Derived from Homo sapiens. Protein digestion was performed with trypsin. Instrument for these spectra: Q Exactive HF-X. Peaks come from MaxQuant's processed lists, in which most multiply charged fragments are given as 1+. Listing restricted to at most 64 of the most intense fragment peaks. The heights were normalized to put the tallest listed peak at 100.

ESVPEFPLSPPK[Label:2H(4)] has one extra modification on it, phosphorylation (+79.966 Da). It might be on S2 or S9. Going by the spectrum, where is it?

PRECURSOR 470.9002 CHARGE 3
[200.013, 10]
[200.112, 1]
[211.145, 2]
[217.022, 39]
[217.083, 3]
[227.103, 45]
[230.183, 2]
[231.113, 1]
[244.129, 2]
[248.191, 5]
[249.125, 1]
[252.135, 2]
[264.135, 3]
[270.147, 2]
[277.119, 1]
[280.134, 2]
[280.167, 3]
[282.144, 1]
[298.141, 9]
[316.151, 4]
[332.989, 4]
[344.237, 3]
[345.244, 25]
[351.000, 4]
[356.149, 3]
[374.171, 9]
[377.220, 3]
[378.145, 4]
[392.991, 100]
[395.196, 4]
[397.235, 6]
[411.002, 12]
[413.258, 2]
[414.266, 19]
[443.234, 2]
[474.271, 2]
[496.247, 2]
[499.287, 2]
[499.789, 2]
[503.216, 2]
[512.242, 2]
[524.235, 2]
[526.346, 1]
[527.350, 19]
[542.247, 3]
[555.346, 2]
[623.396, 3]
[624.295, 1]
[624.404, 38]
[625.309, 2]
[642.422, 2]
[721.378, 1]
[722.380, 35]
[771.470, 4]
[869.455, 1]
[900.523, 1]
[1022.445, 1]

The answer is S9, corresponding to ESVPEFPLS[Phospho]PPK[Label:2H(4)]. Putting the modification on S9 matches b3 at 316.151, b5 at 542.247 and y6 at 722.380; putting it on S2 does not.

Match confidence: 99%
Labelled peaks:
624.40: y6-98
722.38: y6
345.24: y3
414.27: y4-98
527.35: y5-98
374.17: internal-PEF
298.14: b3-18
248.19: y2
378.15: internal-PLS[Phospho]
316.15: b3
395.20: b4-18
771.47: y7-98
542.25: b5
217.08: b2
512.24: y4
524.24: b5-18
230.18: y2-18
499.79: y9-98^2+ iso1
499.29: y9-98^2+
869.46: y7
900.52: y8-98